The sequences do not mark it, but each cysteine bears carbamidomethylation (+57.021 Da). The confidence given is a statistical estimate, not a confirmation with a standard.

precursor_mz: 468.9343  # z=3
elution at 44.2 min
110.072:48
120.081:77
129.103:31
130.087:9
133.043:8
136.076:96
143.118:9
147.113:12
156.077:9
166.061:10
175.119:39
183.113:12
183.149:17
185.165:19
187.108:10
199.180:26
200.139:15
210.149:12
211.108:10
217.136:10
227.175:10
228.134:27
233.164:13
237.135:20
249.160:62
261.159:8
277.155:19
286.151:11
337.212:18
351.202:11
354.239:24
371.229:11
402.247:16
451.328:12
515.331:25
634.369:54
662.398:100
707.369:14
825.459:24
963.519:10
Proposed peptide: INLTSEIPFSKR (prob. 90%)
Modifications: none
Molecular formula: C63H105N17O19
Calculated monoisotopic mass: 1403.7773 Da
Mass error: +2.7 ppm
Share of listed intensity explained: 24%
Cleavages seen: 4 of 11
Observed mass: 1403.781 Da
Peak assignments:
  120.081 F immonium
  175.119 y1
  200.139 a2
  211.108 b2-NH3
  228.134 b2
  634.369 y5
  963.519 y8
Probable second peptide in the scan: IYFLVQR/2 at m/z 469.78, with b2 277.155, y3 402.247, y4 515.331, y5 662.398, y6 825.459

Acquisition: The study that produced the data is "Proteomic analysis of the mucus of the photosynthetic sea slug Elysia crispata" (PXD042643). Source species: Elysia crispata. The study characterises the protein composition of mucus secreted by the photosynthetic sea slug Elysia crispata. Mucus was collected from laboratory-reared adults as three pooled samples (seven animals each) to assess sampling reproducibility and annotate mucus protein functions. Sample details: material: mucus; time: adult. The enzyme used for digestion was trypsin. Data were collected with HCD fragmentation on Q Exactive.